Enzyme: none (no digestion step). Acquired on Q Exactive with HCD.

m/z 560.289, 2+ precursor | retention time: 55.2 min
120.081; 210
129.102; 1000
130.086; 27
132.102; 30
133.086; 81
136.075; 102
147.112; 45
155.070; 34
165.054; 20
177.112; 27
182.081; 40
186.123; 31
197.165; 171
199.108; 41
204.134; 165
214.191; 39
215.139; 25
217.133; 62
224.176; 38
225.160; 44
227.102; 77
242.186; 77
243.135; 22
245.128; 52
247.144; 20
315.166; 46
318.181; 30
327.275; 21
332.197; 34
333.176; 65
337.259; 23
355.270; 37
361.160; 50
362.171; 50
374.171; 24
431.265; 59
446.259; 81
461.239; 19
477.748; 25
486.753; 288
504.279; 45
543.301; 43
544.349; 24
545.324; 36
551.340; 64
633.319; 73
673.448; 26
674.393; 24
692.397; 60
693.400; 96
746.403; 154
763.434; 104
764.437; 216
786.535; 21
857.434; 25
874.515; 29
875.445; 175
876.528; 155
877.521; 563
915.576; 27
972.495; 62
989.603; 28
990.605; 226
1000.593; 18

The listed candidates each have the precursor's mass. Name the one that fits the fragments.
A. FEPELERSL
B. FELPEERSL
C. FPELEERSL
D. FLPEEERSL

Selected: C, FPELEERSL.

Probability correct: 0.99
Peak annotations: 120.081 = imm(F), 132.102 = y1, 217.133 = a2, 245.128 = b2, 374.171 = b3, 477.748 = y8-H2O²⁺, 486.753 = y8²⁺, 504.279 = y4, 633.319 = y5, 746.403 = y6, 857.434 = y7-H2O, 875.445 = y7, 972.495 = y8
Looks chimeric with: KIIAFVLEGK, 2+, precursor 559.35. Ions: 147.112 = y1, 204.134 = y2, 242.186 = b2, 333.176 = y3, 355.270 = b3, 446.259 = y4, 692.397 = y6, 763.434 = y7, 989.603 = y9